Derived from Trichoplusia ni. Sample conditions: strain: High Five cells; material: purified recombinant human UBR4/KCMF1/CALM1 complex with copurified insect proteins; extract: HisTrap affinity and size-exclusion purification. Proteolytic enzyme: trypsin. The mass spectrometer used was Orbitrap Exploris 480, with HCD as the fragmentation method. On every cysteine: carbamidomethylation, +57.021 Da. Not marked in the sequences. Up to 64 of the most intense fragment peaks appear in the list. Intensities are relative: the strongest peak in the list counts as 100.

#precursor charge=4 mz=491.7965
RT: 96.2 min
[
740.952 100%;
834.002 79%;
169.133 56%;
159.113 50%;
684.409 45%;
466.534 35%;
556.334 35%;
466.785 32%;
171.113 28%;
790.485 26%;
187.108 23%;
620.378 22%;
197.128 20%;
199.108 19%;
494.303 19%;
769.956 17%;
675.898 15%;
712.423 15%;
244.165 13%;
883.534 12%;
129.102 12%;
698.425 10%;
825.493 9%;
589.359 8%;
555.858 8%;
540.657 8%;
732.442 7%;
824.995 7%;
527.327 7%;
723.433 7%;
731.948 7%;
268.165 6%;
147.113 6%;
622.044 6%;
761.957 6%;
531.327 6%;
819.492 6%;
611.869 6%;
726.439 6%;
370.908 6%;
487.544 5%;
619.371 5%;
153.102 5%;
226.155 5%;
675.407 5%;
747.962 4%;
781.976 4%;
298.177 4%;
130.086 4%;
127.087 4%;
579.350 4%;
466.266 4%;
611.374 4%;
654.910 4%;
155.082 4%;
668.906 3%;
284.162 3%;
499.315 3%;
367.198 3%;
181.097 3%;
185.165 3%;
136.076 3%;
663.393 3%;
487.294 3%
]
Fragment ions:
y1 147.11
y2 244.17
y9²⁺ 499.32
y10²⁺ 555.86
y10³⁺ 370.91
y11²⁺ 620.38
y12²⁺ 684.41
y13²⁺ 740.95
y13³⁺ 494.30
y14²⁺ 790.49
y14³⁺ 527.33
y15²⁺ 834.00
y15³⁺ 556.33
y16²⁺ 883.53
y16³⁺ 589.36
y17⁴⁺ 466.53
b2 199.11
b3 298.18
b13²⁺ 732.44
y1-H2O 129.10
y1-NH3 130.09
y2-H2O 226.16
y11-H2O²⁺ 611.37
y11-NH3²⁺ 611.87
y12-H2O²⁺ 675.41
y12-NH3²⁺ 675.90
y13-H2O²⁺ 731.95
y14-NH3²⁺ 781.98
y15-H2O²⁺ 825.00
y15-NH3²⁺ 825.49
b2-H2O 181.10
b4-H2O 367.20
b5-H2O 466.27
b6-H2O 579.35
b13-H2O²⁺ 723.43
a2 171.11
precursor-H2O⁴⁺ 487.29
precursor-NH3⁴⁺ 487.54
VS-CO internal 159.11
PV-CO internal 169.13
VS internal 187.11
PV internal 197.13
PVS internal 284.16
y17⁴⁺ 13C 466.79
Putative peptide: TPVSVLQELLARRGTVPK [99%]
Mods: none | Molecular formula: C87H154N26O25 | Calculated monoisotopic mass: 1963.1578 Da | Protein: Interferon-inducible double-stranded RNA-dependent protein kinase activator A homolog isoform X1 (LOC113498572, A0A7E5W1E9) | Organism: Trichoplusia ni | Neutral mass: 1963.157 Da